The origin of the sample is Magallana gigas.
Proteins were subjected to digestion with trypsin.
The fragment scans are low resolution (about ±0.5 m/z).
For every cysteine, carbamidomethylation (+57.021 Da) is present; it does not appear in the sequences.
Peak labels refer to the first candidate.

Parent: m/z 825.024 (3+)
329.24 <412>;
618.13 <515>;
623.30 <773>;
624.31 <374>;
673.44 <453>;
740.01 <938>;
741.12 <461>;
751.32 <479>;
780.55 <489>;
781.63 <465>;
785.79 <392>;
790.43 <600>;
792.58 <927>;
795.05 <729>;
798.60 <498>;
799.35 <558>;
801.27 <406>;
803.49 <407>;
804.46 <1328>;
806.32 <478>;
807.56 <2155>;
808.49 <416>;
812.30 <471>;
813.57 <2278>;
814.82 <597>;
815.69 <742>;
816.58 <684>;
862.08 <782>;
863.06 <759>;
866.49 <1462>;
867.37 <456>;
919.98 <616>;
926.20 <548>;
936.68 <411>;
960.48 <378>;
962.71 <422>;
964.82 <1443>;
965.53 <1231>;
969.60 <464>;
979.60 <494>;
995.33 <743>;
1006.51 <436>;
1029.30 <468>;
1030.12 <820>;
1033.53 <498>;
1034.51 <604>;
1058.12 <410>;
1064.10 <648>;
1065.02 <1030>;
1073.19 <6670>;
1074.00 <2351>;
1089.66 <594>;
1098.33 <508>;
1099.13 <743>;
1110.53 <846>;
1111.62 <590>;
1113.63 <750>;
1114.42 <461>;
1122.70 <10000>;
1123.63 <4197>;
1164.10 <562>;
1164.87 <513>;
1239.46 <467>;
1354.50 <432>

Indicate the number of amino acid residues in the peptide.
It has 21 residues.

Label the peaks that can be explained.
y5 (623.30), y6 (751.32), y7 (866.49), y8 (995.33), y9 (1110.53), y10 (1239.46), y11 (1354.50), y15++ (936.68), y16++ (964.82), y18++ (1073.19), y19++ (1122.70), b3 (329.24), b9 (1006.51), b13++ (740.01), b14++ (804.46), b15++ (862.08), b16++ (926.20), b17++ (969.60), b20++ (1164.10), y5 isotope (624.31), y7 isotope (867.37), y9 isotope (1111.62)

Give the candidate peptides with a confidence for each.
TQVSEGFKELDEDEDQSEEMK, almost certain